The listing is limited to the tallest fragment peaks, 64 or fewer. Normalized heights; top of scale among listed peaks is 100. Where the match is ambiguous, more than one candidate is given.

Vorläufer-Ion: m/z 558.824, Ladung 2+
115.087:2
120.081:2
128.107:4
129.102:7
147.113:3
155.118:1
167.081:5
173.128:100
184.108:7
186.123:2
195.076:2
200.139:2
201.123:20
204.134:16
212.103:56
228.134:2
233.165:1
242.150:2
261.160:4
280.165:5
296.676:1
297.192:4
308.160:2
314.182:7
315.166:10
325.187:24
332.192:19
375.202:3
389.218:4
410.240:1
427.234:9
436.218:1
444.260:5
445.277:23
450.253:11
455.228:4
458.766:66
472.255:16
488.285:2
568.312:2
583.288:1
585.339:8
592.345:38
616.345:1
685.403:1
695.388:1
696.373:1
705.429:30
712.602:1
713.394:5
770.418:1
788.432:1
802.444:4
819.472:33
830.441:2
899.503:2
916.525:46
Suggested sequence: TVPNIFIQGK - 0.99
PTMs: none
Elemental formula: C52H85N13O14
Bonds covered: 8 of 9
Annotation:
115.087:2 ?
120.081:2 F immonium
128.107:4 ?
129.102:7 y_1-H2O+
147.113:3 y_1+
155.118:1 ?
167.081:5 ?
173.128:100 a_2+
184.108:7 int(PN-CO)
186.123:2 y_2-H2O+
195.076:2 ?
200.139:2 int(NI-CO)
201.123:20 b_2+
204.134:16 y_2+
212.103:56 int(PN)
228.134:2 int(NI)
233.165:1 int(IF-CO)
242.150:2 int(IQ)
261.160:4 int(IF)
280.165:5 b_3-H2O+
296.676:1 y_5++
297.192:4 ?
308.160:2 ?
314.182:7 y_3-H2O+
315.166:10 y_3-NH3+
325.187:24 int(PNI)
332.192:19 y_3+
375.202:3 int(NIF)
389.218:4 int(FIQ)
410.240:1 y_7++
427.234:9 ?
436.218:1 ?
444.260:5 ?
445.277:23 y_4+
450.253:11 y_8-NH3++
455.228:4 ?
458.766:66 y_8++
472.255:16 int(PNIF)
488.285:2 int(NIFI)
568.312:2 ?
583.288:1 ?
585.339:8 int(PNIFI)
592.345:38 y_5+
616.345:1 ?
685.403:1 ?
695.388:1 ?
696.373:1 ?
705.429:30 y_6+
712.602:1 ?
713.394:5 int(PNIFIQ)
770.418:1 ?
788.432:1 ?
802.444:4 y_7-NH3+
819.472:33 y_7+
830.441:2 ?
899.503:2 y_8-NH3+
916.525:46 y_8+

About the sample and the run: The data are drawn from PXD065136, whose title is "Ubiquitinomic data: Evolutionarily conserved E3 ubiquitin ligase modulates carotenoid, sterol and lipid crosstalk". The sample is from Phaffia rhodozyma. Experimental condition: strain: CBS 6938; material: cells; time: 12 h culture; extract: K-ε-GG ubiquitin remnant peptide enrichment. The digestion used trypsin. The mass spectrometer used was Q Exactive HF-X, with HCD as the fragmentation method.